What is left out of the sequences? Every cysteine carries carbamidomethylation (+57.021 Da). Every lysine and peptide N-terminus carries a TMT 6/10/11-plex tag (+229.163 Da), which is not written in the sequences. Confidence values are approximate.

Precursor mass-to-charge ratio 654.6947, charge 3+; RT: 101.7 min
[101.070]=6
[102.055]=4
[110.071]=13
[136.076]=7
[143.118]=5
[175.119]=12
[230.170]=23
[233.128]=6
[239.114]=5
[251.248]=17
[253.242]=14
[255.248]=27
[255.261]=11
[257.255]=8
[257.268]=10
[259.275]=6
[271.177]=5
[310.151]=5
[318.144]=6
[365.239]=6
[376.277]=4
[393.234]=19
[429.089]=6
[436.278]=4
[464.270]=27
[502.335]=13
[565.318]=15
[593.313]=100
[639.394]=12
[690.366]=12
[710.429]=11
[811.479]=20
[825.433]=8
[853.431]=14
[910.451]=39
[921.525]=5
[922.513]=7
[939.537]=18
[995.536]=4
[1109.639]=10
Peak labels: 175.119 y1; 502.335 y4; 639.394 y5; 710.429 y6; 811.479 y7; 939.537 y8; 1109.639 y10; 393.234 b1; 464.270 b2; 593.313 b3; 690.366 b4; 853.431 b5; 910.451 b6; 271.177 y2-NH3; 921.525 y8-H2O; 922.513 y8-NH3; 365.239 a1; 436.278 a2; 565.318 a3; 825.433 a5; 239.114 int(HT); 310.151 int(TAH); 318.144 int(PYG); 101.070 imm. Q; 102.055 imm. E; 110.071 imm. H; 136.076 imm. Y; 230.170 tag ion
Top candidate: YAEPYGIQTAHTLIR
Assignment confidence: 99%
PTMs: only the fixed ones; Elemental formula: C87[13C]4H141N22[15N]O25; Theoretical neutral mass: 1961.0574 Da; Precursor error: +2.5 ppm; Intensity explained: 78%; Bond coverage: 12 of 14; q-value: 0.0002; Stretches of unproven order: T12-I14

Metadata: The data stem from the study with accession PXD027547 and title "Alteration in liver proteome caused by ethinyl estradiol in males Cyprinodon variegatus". Biological source: Cyprinodon variegatus. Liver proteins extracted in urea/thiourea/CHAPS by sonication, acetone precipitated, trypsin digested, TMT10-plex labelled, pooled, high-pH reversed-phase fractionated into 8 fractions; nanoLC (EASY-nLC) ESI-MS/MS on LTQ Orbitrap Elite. Digestion of the proteins employed trypsin. Instrument | LTQ Orbitrap Elite.